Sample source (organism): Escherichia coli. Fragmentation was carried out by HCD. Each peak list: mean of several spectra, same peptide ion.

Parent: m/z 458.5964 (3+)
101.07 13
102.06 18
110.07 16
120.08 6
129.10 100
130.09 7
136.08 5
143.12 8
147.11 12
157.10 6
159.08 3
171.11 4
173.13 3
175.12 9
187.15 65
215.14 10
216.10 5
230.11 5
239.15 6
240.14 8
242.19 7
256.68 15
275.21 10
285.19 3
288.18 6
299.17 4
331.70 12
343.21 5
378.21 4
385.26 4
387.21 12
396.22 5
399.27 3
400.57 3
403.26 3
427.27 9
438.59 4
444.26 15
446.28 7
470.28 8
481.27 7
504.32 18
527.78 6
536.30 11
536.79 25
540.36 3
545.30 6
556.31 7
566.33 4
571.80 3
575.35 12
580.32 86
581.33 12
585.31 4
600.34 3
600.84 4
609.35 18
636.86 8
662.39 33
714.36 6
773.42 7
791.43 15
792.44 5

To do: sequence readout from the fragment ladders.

The precursor's neutral mass is 1372.767 Da, given m/z 458.5964 and charge 3+.

y series | from C-terminus | start H2O + H+ (19.018):
y1 147.11: +128.09 = K
y2 275.21: +128.10 = K
y3 403.26: +128.05 = Q
y4 504.32: +101.06 = T
y5 575.35: +71.03 = A
y6 662.39: +87.04 = S
y7 791.43: +129.04 = E
MH+ - last y ion: 582.34 = a stretch that the mass alone does not identify

Beginning at a proton (1.007), read the b ions from the N-terminus:
b? 157.10: +156.09 = possibly R, or G + V
b? 285.19: +128.09 = K
b? 470.28: +185.09 = possibly A + N, or G + Q

b 470.28 plus y 791.43 differs from the neutral mass plus two protons by 113.07 = L/I

Reading, N- to C-terminus: <156.09>K<185.09>LESATQKK (unresolved stretches are given as masses). I and L are not distinguished.

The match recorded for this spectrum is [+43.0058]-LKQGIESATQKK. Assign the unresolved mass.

[+43.0058]-L accounts for the 156.09 gap (calc. 156.090).
QG accounts for the 185.09 gap (calc. 185.080).
Total: 1372.767 Da calculated, 1372.767 Da from the precursor.

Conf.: near certain, 98%
Assignments:
101.07,immonium Q
102.06,immonium E
129.10,a1
130.09,y1-NH3
143.12,internal-GI-CO
147.11,y1
157.10,b1
159.08,internal-SA
171.11,internal-GI
230.11,internal-TQ
275.21,y2
285.19,b2
288.18,y5++
299.17,internal-QGI
331.70,y6++
385.26,a3
387.21,y7-H2O++
396.22,y7++
403.26,y3
427.27,internal-KQGI
470.28,b4
481.27,y9++
504.32,y4
536.30,y10-H2O++
536.79,y10-NH3++
545.30,y10++
566.33,b5-NH3
575.35,y5
600.34,y11-H2O++
600.84,y11-NH3++
609.35,y11++
662.39,y6
773.42,y7-H2O
791.43,y7
792.44,y7 13C